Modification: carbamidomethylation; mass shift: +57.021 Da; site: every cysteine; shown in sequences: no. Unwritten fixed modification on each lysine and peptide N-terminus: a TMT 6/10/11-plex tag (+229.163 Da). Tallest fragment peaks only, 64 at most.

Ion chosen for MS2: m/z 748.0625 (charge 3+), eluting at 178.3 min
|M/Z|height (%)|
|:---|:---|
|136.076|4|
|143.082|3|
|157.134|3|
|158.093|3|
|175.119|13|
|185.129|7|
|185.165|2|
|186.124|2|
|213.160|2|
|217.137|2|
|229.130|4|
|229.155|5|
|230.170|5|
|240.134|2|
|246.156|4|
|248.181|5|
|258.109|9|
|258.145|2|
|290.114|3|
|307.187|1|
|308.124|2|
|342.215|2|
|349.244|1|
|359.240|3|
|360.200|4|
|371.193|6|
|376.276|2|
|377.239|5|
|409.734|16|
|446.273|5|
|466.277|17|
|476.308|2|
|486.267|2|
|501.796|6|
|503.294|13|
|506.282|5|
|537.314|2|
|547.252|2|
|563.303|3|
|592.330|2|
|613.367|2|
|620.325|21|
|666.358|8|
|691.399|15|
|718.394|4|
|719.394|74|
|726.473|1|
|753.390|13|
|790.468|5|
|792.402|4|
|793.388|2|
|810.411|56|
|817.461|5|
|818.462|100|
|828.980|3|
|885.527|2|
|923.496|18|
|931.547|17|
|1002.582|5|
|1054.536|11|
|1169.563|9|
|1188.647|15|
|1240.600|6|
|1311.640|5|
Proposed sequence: FEGGVVIAADMLGSYGSLAR
Est. probability: 99%
Elemental formula: C97[13C]4H161N24[15N]O30S
Monoisotopic mass: 2241.1666 Da
Bond coverage: 19 of 19
Protein's organism: Homo sapiens
Neutral mass: 2241.166 Da
Residues whose order the peaks leave open: none
Peak labels: y1 +R = 175.12 | y2 +A = 246.16 | y3 +L = 359.24 | y4 +S = 446.27 | y5 +G = 503.29 | y6 +Y = 666.36 | y7 +S = 753.39 | y8 +G = 810.41 | y9 +L = 923.50 | y10 +M = 1054.54 | y11 +D = 1169.56 | y12 +A = 1240.60 | y13 +A = 1311.64 | b1 +F = 377.24 | b2 +E = 506.28 | b3 +G = 563.30 | b4 +G = 620.33 | b5 +V = 719.39 | b6 +V = 818.46 | b7 +I = 931.55 | b8 +A = 1002.58 | b10 +AD = 1188.65 | y1-17 = 158.09 | y2-17 = 229.13 | y3-17 = 342.22 | y5-17 = 486.27 | y8-18 = 792.40 | y8-17 = 793.39 | a1 = 349.24 | a4 = 592.33 | a5 = 691.40 | a6 = 790.47 | int(AA) = 143.08 | int(IA-28) = 157.13 | int(IA) = 185.13 | int(VI-28) = 185.17 | int(VI) = 213.16 | int(LGS-18) = 240.13 | int(AAD) = 258.11 | int(LGS) = 258.15 | int(GSY-18) = 290.11 | int(GSY) = 308.12 | int(IAAD) = 371.19 | Imm-Y = 136.08 | intact tag = 230.17

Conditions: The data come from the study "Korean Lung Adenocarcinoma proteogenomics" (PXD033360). Source organism: Homo sapiens. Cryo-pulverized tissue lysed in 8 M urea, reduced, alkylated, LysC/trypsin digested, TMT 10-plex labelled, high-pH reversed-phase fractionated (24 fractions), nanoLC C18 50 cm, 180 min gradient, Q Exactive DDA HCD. Conditions of this sample: material: lung tissue; clinical group: never-smoker lung adenocarcinoma without EGFR or ALK alteration; extract: tryptic peptides, high-pH reversed-phase fraction, global proteome; fraction: 11. Digestion protease: trypsin. Fragment spectra were generated by HCD and measured on Q Exactive.